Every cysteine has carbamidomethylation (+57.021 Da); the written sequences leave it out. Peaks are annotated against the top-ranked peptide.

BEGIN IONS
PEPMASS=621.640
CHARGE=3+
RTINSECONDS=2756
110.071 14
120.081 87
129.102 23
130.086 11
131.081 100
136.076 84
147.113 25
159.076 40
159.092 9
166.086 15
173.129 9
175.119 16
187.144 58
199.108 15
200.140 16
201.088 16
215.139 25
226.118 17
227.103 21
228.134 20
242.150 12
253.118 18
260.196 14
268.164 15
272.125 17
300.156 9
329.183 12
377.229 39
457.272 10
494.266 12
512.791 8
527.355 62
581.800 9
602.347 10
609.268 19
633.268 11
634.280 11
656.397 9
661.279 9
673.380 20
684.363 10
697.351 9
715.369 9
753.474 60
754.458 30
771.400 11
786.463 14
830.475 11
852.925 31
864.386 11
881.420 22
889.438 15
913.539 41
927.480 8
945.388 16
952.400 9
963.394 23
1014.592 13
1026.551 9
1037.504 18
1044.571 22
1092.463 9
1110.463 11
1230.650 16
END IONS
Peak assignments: 147.113 is y1, 260.196 is y2, 527.355 is y5, 656.397 is y6, 377.229 is y7++, 1044.571 is y10, 1230.650 is y11, 684.363 is y12++, 852.925 is y15++, 159.076 is b2, 633.268 is b6, 963.394 is b9, 1110.463 is b10, 129.102 is y1-H2O, 130.086 is y1-NH3, 945.388 is b9-H2O, 1092.463 is b10-H2O, 131.081 is a2, 199.108 is int(PE-CO), 227.103 is int(PE), 268.164 is int(PAV), 110.071 is Imm-H, 120.081 is Imm-F, 136.076 is Imm-Y, 159.092 is Imm-W
ID: SAYSSHWGSFPEPAVLK (firm, 99%)
PTMs: none; Molecular formula: C87H123N21O25; Cleavages seen: 10 of 16; Observed mass: 1861.898 Da; Order not shown by the fragments: S1-A2, Y3-S5, G8-S9, P13-V15

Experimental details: Sample origin: Scophthalmus maximus. Recorded for this sample: material: liver lipid droplets; time: 48 hours post-injection; treatment: PBS injection (control). The peptides result from digestion with trypsin. The peptide ions were fragmented by HCD; the mass spectrometer was Q Exactive HF.